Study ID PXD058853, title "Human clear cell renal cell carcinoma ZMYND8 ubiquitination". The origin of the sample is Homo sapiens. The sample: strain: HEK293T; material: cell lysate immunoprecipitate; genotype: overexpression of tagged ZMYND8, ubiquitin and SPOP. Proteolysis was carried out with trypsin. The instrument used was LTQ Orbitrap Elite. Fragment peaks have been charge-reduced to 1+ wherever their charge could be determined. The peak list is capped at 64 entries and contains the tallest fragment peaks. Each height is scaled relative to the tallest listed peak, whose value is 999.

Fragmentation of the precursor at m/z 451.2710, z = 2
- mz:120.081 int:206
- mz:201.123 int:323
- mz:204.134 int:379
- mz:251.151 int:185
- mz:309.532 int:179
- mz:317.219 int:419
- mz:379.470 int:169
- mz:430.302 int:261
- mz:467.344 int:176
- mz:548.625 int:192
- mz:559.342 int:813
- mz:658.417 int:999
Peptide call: GSVVELLGK
How sure: secure
Alternatives: none
Modifications: none; Theoretical neutral mass: 900.5280 Da; Source protein: Phenylalanine--tRNA ligase, mitochondrial (FARS2, O95363); Location: 48-56; Organism: Homo sapiens; Neutral mass: 900.527 Da; Specificity: one end was not made by the enzyme
Fragment assignments: 204.134 is y2; 317.219 is y3; 430.302 is y4; 559.342 is y5; 658.417 is y6